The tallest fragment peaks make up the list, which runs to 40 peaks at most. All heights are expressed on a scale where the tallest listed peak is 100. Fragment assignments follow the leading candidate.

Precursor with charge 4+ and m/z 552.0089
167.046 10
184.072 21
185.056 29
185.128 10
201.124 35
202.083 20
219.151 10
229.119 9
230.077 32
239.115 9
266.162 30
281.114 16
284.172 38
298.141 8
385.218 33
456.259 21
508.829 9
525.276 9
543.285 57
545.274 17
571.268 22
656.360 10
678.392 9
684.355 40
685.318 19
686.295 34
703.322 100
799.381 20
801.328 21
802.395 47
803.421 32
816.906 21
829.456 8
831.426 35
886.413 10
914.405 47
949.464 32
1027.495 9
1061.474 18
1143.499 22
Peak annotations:
  201.124 internal DL-CO
  202.083 a2
  229.119 internal DL
  230.077 b2
  239.115 internal TH
  266.162 y2-H2O
  284.172 y2
  385.218 y3
  456.259 y4
  525.276 y5-H2O
  543.285 y5
  571.268 internal PERGM
  684.355 internal PERGMI
  685.318 y6-H2O
  686.295 y6-NH3
  703.322 y6
  802.395 y7
  816.906 y14²⁺
  949.464 y8
Peptide call: NDLDDPERGMIFVC[Carbamidomethyl]SATHK
Certainty: near certain
Molecular formula: C92H145N27O32S2
From protein: Splicing factor 3B subunit 3 (SF3B3, Q15393)
Residues: 276-294
Taxon: Homo sapiens
Order not shown by the fragments: N1-D2, L3-D5, P6-I11, H18-K19

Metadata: Sample from Homo sapiens. Experimental condition: material: cultured colon cancer cells; method: Q Exactive LC-MS/MS. Protease used: trypsin. The experiment used HCD for fragmentation.